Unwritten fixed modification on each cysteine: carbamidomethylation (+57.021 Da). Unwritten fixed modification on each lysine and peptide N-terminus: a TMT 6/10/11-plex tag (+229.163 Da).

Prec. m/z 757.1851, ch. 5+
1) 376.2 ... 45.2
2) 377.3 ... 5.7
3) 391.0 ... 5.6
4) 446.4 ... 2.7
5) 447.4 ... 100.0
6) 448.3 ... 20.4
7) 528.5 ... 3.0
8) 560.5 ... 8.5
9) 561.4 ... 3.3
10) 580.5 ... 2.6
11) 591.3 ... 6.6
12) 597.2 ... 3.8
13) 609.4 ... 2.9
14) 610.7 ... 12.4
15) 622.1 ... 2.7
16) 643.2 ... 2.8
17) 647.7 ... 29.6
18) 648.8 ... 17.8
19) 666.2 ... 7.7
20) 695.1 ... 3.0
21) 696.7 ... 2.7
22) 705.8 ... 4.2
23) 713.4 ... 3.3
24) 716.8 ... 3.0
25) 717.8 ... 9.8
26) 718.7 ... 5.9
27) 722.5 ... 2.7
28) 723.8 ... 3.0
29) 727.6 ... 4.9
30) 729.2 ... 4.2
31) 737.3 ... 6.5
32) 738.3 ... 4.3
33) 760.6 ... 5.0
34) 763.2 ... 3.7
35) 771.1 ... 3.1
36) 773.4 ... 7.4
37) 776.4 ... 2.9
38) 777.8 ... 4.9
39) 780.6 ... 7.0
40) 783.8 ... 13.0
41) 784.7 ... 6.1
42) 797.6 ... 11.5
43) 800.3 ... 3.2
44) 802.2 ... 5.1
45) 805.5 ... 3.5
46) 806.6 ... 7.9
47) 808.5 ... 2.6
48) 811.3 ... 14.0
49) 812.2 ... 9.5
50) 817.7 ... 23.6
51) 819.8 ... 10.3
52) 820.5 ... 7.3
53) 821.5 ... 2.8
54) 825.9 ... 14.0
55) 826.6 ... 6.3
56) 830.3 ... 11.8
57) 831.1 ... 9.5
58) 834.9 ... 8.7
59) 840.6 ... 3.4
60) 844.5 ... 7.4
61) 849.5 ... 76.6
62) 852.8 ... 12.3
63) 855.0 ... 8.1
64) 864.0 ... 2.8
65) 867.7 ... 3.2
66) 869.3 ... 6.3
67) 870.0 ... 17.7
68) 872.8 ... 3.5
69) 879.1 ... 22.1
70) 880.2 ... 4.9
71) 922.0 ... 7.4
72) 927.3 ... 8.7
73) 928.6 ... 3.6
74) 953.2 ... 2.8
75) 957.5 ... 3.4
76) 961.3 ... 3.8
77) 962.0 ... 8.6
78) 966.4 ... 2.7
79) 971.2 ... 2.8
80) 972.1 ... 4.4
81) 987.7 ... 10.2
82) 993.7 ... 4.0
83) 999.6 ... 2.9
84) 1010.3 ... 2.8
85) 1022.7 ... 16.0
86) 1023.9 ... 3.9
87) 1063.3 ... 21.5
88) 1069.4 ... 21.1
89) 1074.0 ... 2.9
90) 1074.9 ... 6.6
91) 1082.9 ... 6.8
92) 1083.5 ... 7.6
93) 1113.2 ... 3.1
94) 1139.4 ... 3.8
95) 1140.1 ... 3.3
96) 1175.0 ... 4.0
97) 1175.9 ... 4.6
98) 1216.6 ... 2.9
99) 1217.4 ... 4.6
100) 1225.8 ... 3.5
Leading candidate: HLSNVSSTGS[Phospho]IDMVDSPQLATLADEVSASLAK - 40%; else HLSNVSS[Phospho]TGSIDMVDSPQLATLADEVSASLAK - 25%; else HLSNVSST[Phospho]GSIDMVDSPQLATLADEVSASLAK - 15%; else HLSNVS[Phospho]STGSIDMVDSPQLATLADEVSASLAK - 10%
Too few site-determining ions to place the modification firmly.
Protein match: Microtubule-associated protein tau (Mapt, P10637)
Marked peaks (top candidate): 447.4 y2, 849.5 b6-H2O, 376.2 y1, 647.7 y4, 448.3 y2 M+1, 610.7 y10 2+, 927.3 b15 2+, 560.5 y3, 780.6 b5, 377.3 y1 M+1, 805.5 y6, 561.4 y3 M+1

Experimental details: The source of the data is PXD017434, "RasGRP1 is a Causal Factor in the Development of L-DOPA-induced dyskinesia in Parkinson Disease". Sample species: Mus musculus. Conditions of this sample: material: striatum; treatment: L-DOPA; extract: phosphopeptide enrichment (Fe-NTA). Protease used: trypsin. The fragmentation method was CID, and the measurements were made on Orbitrap Fusion. Low-resolution MS/MS; allow 0.5 m/z on fragment masses.